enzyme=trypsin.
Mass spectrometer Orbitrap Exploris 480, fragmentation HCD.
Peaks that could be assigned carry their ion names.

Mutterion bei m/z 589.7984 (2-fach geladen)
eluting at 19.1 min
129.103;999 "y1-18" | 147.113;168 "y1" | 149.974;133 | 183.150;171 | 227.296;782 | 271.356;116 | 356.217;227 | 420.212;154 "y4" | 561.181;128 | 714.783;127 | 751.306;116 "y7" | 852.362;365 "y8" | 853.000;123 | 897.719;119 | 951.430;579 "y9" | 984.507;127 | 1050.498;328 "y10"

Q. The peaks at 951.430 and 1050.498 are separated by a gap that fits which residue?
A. Peak-to-peak difference 99.068; matches valine (V), residue mass 99.068.

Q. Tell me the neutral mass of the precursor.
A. Multiplying (m/z − 1.00728) by 2 gives a neutral mass of 1177.582 Da.

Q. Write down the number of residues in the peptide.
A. 11 residues.

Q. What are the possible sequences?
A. KVVTTDDGSEK (confidence 99%)

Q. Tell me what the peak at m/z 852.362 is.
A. Ion: y8. m/z: 852.362. Corresponds to the last 8 residues (TTDDGSEK), charge 1+.